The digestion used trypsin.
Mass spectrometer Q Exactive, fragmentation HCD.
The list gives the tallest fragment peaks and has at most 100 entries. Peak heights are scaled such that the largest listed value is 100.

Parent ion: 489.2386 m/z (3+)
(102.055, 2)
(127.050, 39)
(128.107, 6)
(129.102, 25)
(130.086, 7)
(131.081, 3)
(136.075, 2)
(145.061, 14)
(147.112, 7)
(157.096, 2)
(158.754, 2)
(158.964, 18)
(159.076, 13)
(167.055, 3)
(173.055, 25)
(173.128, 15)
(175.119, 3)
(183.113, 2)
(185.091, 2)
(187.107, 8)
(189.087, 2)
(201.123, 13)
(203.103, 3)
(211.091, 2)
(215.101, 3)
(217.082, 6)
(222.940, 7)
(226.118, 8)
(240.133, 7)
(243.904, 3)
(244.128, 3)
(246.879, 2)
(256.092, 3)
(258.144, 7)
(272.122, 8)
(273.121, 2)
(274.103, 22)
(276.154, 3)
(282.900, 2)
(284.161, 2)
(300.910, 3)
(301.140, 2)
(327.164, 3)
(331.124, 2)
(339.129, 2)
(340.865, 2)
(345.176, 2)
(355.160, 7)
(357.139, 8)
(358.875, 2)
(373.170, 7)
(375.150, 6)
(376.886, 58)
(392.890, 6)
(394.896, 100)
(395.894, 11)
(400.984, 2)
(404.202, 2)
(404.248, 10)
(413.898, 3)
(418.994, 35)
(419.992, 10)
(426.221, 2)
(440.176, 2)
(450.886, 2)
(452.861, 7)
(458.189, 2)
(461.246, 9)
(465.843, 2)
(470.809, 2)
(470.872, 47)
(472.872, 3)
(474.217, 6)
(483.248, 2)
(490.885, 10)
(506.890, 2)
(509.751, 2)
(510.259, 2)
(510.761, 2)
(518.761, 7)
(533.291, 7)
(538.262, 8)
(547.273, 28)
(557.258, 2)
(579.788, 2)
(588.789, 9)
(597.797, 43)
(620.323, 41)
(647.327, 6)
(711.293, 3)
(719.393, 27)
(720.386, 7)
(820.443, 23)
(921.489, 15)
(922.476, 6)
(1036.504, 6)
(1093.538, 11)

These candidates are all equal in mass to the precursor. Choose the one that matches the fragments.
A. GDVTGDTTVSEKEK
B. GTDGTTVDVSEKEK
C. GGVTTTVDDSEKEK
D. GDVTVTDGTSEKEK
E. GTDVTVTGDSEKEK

GDVTGDTTVSEKEK, option A. The counts of b and y ions that match are 18 for A, 9 for B, 5 for C, 12 for D and 11 for E.

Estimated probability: 99%
Explained peaks: y1 at 147.112; y2 at 276.154; y3 at 404.248; y4 at 533.291; y5 at 620.323; y6 at 719.393; y7 at 820.443; y8 at 921.489; y8(2+) at 461.246; y9 at 1036.504; y9(2+) at 518.761; y10 at 1093.538; y10(2+) at 547.273; y11(2+) at 597.797; y12(2+) at 647.327; b2 at 173.055; b3 at 272.122; b4 at 373.170; y1-18 at 129.102; y1-17 at 130.086; y2-18 at 258.144; y9-18(2+) at 509.751; y10-18(2+) at 538.262; y11-18(2+) at 588.789; b4-18 at 355.160; a2 at 145.061; a3 at 244.128; a4 at 345.176; internal-TGD-18 at 256.092; internal-TGD at 274.103; internal-TGDT at 375.150; internal-SEKE at 474.217; E immonium at 102.055